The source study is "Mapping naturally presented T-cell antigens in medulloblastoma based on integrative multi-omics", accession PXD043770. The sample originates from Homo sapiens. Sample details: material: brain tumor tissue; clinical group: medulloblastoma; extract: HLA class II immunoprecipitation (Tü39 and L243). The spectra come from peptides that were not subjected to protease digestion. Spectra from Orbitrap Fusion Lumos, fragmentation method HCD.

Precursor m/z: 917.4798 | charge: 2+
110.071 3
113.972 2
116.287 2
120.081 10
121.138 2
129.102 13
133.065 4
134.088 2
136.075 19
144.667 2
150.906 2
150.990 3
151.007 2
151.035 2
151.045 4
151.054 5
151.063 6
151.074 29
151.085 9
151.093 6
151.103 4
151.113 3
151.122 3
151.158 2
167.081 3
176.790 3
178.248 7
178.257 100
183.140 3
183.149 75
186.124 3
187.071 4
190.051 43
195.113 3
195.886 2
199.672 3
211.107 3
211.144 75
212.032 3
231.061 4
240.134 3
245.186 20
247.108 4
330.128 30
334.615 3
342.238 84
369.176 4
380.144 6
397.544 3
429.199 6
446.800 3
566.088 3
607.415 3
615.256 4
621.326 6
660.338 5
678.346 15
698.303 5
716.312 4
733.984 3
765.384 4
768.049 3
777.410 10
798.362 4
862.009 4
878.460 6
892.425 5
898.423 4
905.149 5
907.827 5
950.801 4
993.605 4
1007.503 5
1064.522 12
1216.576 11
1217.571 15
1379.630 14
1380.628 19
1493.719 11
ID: DDVVGETVGKTDYIPLL (secure)
Modifications: none; Calculated mass: 1832.9408 Da; Bonds covered: 9 of 16; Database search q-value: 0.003; Neutral mass: 1832.945 Da; Order not fixed by the main ion series: G5-E6, V8-D12
Annotation: [(342.238, "y3"), (330.128, "b3"), (245.186, "y2"), (1380.628, "b13 iso1"), (136.075, "immonium Y"), (1217.571, "b12 iso1"), (1379.630, "b13"), (1216.576, "b12"), (429.199, "b4"), (380.144, "TDY internal"), (698.303, "b7-H2O"), (716.312, "b7"), (231.061, "b2"), (615.256, "b6")]